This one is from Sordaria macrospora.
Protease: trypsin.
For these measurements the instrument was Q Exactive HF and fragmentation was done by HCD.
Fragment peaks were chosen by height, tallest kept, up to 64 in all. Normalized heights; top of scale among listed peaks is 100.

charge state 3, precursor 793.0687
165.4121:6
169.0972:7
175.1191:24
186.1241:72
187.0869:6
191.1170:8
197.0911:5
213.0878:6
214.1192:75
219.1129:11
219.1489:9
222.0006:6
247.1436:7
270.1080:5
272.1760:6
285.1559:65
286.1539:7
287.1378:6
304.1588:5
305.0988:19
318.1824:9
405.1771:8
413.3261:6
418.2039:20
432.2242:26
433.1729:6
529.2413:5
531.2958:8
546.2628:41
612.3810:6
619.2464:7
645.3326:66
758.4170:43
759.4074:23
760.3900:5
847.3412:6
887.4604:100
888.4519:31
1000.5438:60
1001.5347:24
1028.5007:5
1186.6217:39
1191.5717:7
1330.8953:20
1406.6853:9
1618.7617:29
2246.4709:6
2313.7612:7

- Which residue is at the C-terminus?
  Arginine, i.e. R.

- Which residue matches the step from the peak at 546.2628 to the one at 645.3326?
  Observed 99.0698, residue mass 99.0684, matched to valine (V).

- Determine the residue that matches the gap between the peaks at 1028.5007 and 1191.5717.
  Delta = 163.0710; match: tyrosine (Y) (residue mass 163.0633).

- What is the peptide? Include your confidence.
  NVAFVLDPDGYWIELVQNER, probability 0.99

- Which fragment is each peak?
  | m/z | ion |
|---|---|
| 887.4604 | y7 |
| 214.1192 | b2 |
| 186.1241 | a2 |
| 645.3326 | y5 |
| 285.1559 | b3 |
| 1000.5438 | y8 |
| 758.4170 | y6 |
| 546.2628 | y4 |
| 1186.6217 | y9 |
| 432.2242 | b4 |
| 175.1191 | y1 |
| 759.4074 | b7 |
| 418.2039 | y3 |
| 219.1129 | int(AF) |
| 219.1489 | int(FV-CO) |
| 318.1824 | int(VAF) |
| 191.1170 | int(AF-CO) |
| 531.2958 | b5 |
| 1191.5717 | b11 |
| 247.1436 | int(FV) |
| 286.1539 | y2-H2O |
| 287.1378 | y2-NH3 |
| 433.1729 | int(PDGY) |
| 213.0878 | int(DP) |
| 270.1080 | int(PDG) |
| 1028.5007 | b10 |
| 197.0911 | b2-NH3 |
| 304.1588 | y2 |
| 529.2413 | y4-NH3 |

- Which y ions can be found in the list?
  y1, y2, y3, y4, y5, y6, y7, y8 and y9.

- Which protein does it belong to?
  Lactoylglutathione lyase (SMACR_03451, A0A8S8ZWS3), residues 327 to 346.

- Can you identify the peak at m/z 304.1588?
  m/z 304.1588 = y2; the last 2 residues (ER), charge 1+.